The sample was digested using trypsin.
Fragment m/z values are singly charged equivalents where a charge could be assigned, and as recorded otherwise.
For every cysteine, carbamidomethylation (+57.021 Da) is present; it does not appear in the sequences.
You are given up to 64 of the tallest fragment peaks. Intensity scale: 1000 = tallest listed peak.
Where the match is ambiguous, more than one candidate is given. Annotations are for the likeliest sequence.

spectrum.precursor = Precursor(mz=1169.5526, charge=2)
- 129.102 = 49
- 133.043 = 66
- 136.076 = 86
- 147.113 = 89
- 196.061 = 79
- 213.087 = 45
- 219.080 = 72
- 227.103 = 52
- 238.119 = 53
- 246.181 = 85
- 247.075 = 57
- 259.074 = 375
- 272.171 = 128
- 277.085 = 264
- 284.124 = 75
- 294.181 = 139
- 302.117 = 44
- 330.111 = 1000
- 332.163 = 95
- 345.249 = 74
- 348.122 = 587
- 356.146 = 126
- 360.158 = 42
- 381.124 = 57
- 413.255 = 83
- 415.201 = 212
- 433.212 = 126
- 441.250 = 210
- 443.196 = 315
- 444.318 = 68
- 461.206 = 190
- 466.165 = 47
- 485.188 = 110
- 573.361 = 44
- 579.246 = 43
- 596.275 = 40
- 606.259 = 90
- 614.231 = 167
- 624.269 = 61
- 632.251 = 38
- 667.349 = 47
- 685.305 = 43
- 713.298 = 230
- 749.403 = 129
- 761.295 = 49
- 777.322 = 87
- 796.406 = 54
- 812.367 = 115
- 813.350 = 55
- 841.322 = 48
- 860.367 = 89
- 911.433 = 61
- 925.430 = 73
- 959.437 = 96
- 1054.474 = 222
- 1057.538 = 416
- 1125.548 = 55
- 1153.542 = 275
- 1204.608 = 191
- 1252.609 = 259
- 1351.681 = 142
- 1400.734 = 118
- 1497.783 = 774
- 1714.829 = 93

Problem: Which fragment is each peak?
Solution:
147.113,y1
246.181,y2
345.249,y3
444.318,y4
573.361,y5
1057.538,y9
1204.608,y10
1400.734,y12
1497.783,y13
1714.829,y15
277.085,b2
348.122,b3
461.206,b4
624.269,b5
841.322,b7
129.102,y1-H2O
213.087,b2-CH4SO
259.074,b2-H2O
284.124,b3-CH4SO
330.111,b3-H2O
443.196,b4-H2O
606.259,b5-H2O
777.322,b7-CH4SO
433.212,a4
596.275,a5
219.080,M(+15.99)A internal
227.103,PE internal
294.181,PPV internal
332.163,M(+15.99)AL internal
356.146,PEE internal
381.124,YGC internal
441.250,PPVF internal
485.188,PEEE internal
614.231,PEEEE internal
667.349,PPVFPE internal
713.298,PEEEEV internal
133.043,C(cam) immonium
136.076,Y immonium

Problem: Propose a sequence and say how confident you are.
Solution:
1. EM(+15.99)ALYGCPPVFPEEEEVVVK [99%]

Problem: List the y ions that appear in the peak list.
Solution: y1, y2, y3, y4, y5, y9, y10, y12, y13 and y15.

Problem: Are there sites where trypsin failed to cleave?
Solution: The peptide contains none.

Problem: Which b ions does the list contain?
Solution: b2, b3, b4, b5 and b7.